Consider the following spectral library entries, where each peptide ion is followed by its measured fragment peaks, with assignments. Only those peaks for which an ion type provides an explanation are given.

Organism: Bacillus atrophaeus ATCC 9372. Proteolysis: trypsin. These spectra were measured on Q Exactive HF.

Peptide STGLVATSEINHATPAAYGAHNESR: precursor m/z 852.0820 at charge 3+
228.097/0.76 "b3-H2O"
243.132/0.38 "internal EI"
246.108/0.58 "b3"
262.150/0.23 "y2"
331.196/0.42 "a4"
341.175/0.13 "b4-H2O"
359.191/0.48 "b4"
586.773/0.31 "y11^2"
642.295/0.22 "y5"
731.361/0.36 "b15-H2O^2"
770.351/0.36 "y7"
798.366/0.23 "y15^2"
962.936/0.38 "y18^2"
1004.451/0.28 "y9"
1013.465/0.43 "y19^2"
1040.469/0.25 "y20-NH3^2"
1048.980/0.93 "y20^2"
1098.518/0.64 "y21^2"
1172.545/1.00 "y11"
1183.563/0.30 "y23^2"
1344.620/0.34 "y13"
Assignment confidence: 0.99

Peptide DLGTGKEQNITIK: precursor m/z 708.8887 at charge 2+
129.102/0.54 "y1-H2O"
130.086/0.33 "y1-NH3"
147.112/0.70 "y1"
159.076/0.07 "internal GT"
186.124/0.10 "internal GK"
201.123/1.00 "a2"
229.118/0.52 "b2"
260.197/0.48 "y2"
286.138/0.27 "b3"
361.244/0.63 "y3"
387.188/0.17 "b4"
426.194/0.07 "b5-H2O"
472.228/0.11 "b9^2"
474.330/0.08 "y4"
515.796/0.24 "y9^2"
528.768/0.06 "b10^2"
566.323/0.20 "y10^2"
570.286/0.16 "b11-H2O^2"
579.295/0.22 "b11^2"
585.825/0.21 "y11-H2O^2"
588.371/0.14 "y5"
594.832/0.96 "y11^2"
642.369/0.12 "y12-H2O^2"
642.861/0.09 "y12-NH3^2"
651.374/0.67 "y12^2"
699.406/0.06 "y6-NH3"
699.882/0.52 "p-H2O^2"
700.380/0.55 "p-NH3^2"
701.355/0.17 "b7"
716.428/0.18 "y6"
827.463/0.10 "y7-H2O"
829.414/0.12 "b8"
845.469/0.55 "y7"
943.444/0.27 "b9"
973.560/0.15 "y8"
1030.588/0.48 "y9"
1056.533/0.11 "b10"
1131.626/0.11 "y10"
1139.560/0.19 "b11-H2O"
1157.589/0.13 "b11"
1188.657/0.36 "y11"
1270.648/0.05 "b12"
Assignment confidence: 0.99

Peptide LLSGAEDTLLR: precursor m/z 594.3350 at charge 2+
86.097/1.00 "L/I immonium"
102.055/0.04 "E immonium"
145.060/0.04 "internal SG"
173.128/0.32 "internal LS-CO"
175.119/0.10 "y1"
199.180/0.71 "a2"
201.122/0.09 "internal LS"
216.097/0.03 "internal SGA"
227.174/0.26 "b2"
314.207/0.04 "b3"
502.332/0.13 "y4"
617.365/0.14 "y5"
746.405/0.15 "y6"
817.435/0.07 "y7"
874.456/0.18 "y8"
961.492/0.88 "y9"
1074.575/0.04 "y10"
Assignment confidence: 0.99

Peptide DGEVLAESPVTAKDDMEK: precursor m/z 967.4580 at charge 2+
173.055/0.09 "b2"
185.128/0.08 "internal LA"
213.159/0.07 "internal VL"
229.117/0.07 "internal EV"
286.138/0.17 "internal GEV"
302.097/0.94 "b3"
314.172/0.07 "internal LAE"
373.172/0.09 "a4"
401.165/0.61 "b4"
407.195/0.12 "y3"
514.245/0.23 "b5"
522.217/0.13 "y4"
567.272/0.16 "y10^2"
585.284/0.21 "b6"
675.321/0.07 "y12^2"
710.831/0.14 "y13^2"
765.336/0.23 "y6"
767.371/0.21 "y14^2"
816.904/0.15 "y15^2"
836.374/0.14 "y7"
937.414/0.22 "y8"
958.944/0.13 "p-NH3^2"
1036.488/0.10 "y9"
1133.551/1.00 "y10"
1220.583/0.73 "y11"
1331.598/0.14 "y12-H2O"
1349.629/0.53 "y12"
1403.643/0.09 "y13-NH3"
1420.661/0.70 "y13"
1533.757/0.35 "y14"
Assignment confidence: 0.99

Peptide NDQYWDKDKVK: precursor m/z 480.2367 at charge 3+
129.102/1.00 "y1-H2O"
130.086/0.29 "y1-NH3"
136.075/0.51 "Y immonium"
147.112/0.54 "y1"
159.091/0.37 "W immonium"
202.082/0.15 "a2"
213.049/0.08 "b2-NH3"
230.077/0.14 "b2"
246.180/0.18 "y2"
366.717/0.09 "y6^2"
374.275/0.13 "y3"
489.303/0.18 "y4"
532.276/0.13 "y8-H2O^2"
541.286/0.29 "y8^2"
596.306/0.17 "y9-H2O^2"
596.806/0.35 "y9-NH3^2"
617.400/0.10 "y5"
653.825/0.09 "y10-H2O^2"
662.828/0.22 "y10^2"
732.414/0.24 "y6"
918.496/0.16 "y7"
Assignment confidence: 0.99

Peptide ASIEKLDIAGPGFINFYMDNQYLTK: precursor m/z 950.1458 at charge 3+
212.103/0.18 "internal GPG"
234.123/0.19 "internal NF-CO"
248.160/0.34 "y2"
254.149/0.18 "b3-H2O"
262.119/0.11 "internal NF"
302.149/0.15 "internal PGF"
361.245/0.26 "y3"
401.204/0.10 "b4"
425.182/0.11 "internal NFY"
524.311/0.28 "y4"
642.380/0.22 "b6"
650.349/0.10 "b13^2"
652.365/0.18 "y5"
757.404/0.29 "b7"
766.412/0.31 "y6"
828.437/0.12 "b16-H2O^2"
837.444/0.14 "b16^2"
870.494/0.41 "b8"
881.435/0.57 "y7"
925.936/0.14 "y15^2"
941.525/0.51 "b9"
998.550/0.59 "b10"
1012.471/0.94 "y8"
1152.633/0.45 "b12"
1175.537/1.00 "y9"
1299.691/0.31 "b13"
1322.609/0.43 "y10"
1412.751/0.09 "b14"
1419.621/0.19 "y11-NH3"
1436.649/0.89 "y11"
1549.708/0.18 "y12"
1550.718/0.19 "y12 iso1"
Assignment confidence: 0.99